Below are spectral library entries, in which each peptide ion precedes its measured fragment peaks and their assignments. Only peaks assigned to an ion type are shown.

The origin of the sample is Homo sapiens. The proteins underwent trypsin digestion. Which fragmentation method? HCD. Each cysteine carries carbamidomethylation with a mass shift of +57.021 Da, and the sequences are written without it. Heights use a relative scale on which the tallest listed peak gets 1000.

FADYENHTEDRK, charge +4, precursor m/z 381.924
<pre>
110.072, 76 = imm. H
120.081, 1000 = imm. F
129.103, 45 = y1-H2O
130.087, 14 = y1-NH3
136.076, 205 = imm. Y
147.113, 21 = y1
152.111, 18 = y2++
159.077, 71 = int(AD-CO)
187.072, 55 = int(AD)
191.118, 120 = a2
219.113, 40 = b2
251.103, 221 = int(DY-CO)
265.118, 31 = int(YE-CO)
279.098, 30 = int(DY)
286.188, 11 = y2-NH3
293.113, 24 = int(YE)
303.214, 65 = y2
334.140, 29 = b3
393.199, 13 = y6++
418.241, 49 = y3
450.220, 13 = y7++
502.226, 21 = int(TEDR)
505.738, 13 = y8-H2O++
506.236, 14 = y8-H2O++ M+1
514.743, 18 = y8++
547.285, 53 = y4
596.273, 20 = y9++
630.322, 18 = y5-H2O
645.272, 11 = y10-NH3++
648.331, 118 = y5
653.787, 16 = y10++
767.381, 10 = y6-H2O
785.391, 45 = y6
882.405, 14 = y7-NH3
899.435, 27 = y7
</pre>
Probability: 0.99

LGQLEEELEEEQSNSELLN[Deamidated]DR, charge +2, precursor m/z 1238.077
<pre>
101.071, 72 = imm. Q
175.119, 379 = y1
243.133, 94 = int(LE)
259.091, 97 = int(EE)
290.145, 1000 = y2
299.171, 511 = b3
354.164, 50 = int(LEE-H2O)
372.175, 172 = int(LEE)
384.258, 66 = a4
405.172, 802 = y3
412.253, 75 = b4
428.214, 65 = int(GQLE)
501.218, 69 = int(LEEE)
518.256, 431 = y4
524.274, 50 = b5-NH3
541.297, 100 = b5
631.342, 351 = y5
652.329, 60 = b6-H2O
670.338, 218 = b6
799.377, 256 = b7
847.406, 187 = y7
912.457, 171 = b8
961.454, 179 = y8
1041.504, 84 = b9
1048.486, 487 = y9
1159.516, 155 = y10-NH3
1170.536, 78 = b10
1176.540, 307 = y10
1229.052, 92 = precursor-H2O++
1305.592, 374 = y11
1416.615, 60 = y12-H2O
1434.629, 607 = y12
1545.644, 194 = y13-H2O
1563.670, 527 = y13
1676.748, 364 = y14
1805.798, 323 = y15
1934.812, 249 = y16
</pre>
Probability: 0.99